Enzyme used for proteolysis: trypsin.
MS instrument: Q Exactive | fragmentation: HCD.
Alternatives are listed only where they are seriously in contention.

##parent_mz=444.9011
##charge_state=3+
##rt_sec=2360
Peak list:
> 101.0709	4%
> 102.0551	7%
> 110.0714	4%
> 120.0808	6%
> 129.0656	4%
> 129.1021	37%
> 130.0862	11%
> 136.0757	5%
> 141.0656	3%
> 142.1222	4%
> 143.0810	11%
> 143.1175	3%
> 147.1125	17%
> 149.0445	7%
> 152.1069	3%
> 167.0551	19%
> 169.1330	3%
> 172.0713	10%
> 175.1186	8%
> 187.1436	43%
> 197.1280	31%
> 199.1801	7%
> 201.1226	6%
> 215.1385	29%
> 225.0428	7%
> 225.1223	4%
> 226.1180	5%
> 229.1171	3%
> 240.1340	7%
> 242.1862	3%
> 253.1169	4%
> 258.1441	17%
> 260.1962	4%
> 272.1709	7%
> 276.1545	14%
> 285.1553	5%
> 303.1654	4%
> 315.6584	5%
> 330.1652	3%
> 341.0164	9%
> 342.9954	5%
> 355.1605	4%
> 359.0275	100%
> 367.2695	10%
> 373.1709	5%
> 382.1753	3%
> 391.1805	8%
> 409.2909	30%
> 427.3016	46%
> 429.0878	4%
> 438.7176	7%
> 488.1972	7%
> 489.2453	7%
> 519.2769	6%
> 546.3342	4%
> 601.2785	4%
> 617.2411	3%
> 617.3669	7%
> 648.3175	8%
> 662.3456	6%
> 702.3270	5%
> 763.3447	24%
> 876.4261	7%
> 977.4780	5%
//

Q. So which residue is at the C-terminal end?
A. K = lysine.

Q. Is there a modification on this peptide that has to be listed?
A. None to report.

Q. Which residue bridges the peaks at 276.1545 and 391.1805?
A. Subtraction gives 115.0260, which matches the residue mass of aspartate (D) (115.0269).

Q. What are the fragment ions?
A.
ion	m/z
y1	147.1125
y2	276.1545
y3	391.1805
y4	519.2769
y5	648.3175
y6	763.3447
y6^2	382.1753
y7	876.4261
y7^2	438.7176
y8	977.4780
y8^2	489.2453
y1-H2O	129.1021
y1-NH3	130.0862
y2-H2O	258.1441
y3-H2O	373.1709
y5-H2O^2	315.6584
b2-H2O	225.1223
a1	102.0551
a2	215.1385
TLD internal	330.1652
DEKD internal	488.1972

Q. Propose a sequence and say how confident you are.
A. ELLTLDEKDEK, 0.99